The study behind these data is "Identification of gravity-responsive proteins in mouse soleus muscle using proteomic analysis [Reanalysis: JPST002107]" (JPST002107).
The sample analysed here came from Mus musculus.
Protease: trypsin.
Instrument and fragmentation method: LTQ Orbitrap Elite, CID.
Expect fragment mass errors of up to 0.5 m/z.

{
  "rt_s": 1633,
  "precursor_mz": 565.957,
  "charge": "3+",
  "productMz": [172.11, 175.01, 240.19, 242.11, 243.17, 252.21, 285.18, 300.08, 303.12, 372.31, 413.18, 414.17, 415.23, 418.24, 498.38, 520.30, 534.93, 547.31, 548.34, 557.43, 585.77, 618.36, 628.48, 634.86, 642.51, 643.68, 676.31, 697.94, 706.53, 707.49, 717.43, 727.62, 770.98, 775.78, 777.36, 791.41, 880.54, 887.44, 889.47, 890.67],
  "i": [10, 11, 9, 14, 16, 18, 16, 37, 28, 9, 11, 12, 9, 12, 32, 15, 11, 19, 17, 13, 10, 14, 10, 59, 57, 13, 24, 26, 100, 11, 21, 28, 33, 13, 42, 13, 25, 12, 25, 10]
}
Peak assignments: 285.18: b2+ | 303.12: y2+ | 414.17: b3+ | 418.24: y3+ | 534.93: y8++ | 547.31: y4+ | 585.77: y9++ | 628.48: b5+ | 676.31: y5+ | 706.53: y11++ | 777.36: y6+ | 791.41: b6+ | 887.44: y7-H2O+
Suggested sequence: (carb)-IKELTYQTEEDRK
Match confidence: moderate, 80%
Competing matches: IK(carb)ELTYQTEEDRK (very weak, 10%)
Source protein: Myosin-7 (Myh7, Q91Z83)
Protein positions: 1847-1859
Protein's organism: Mus musculus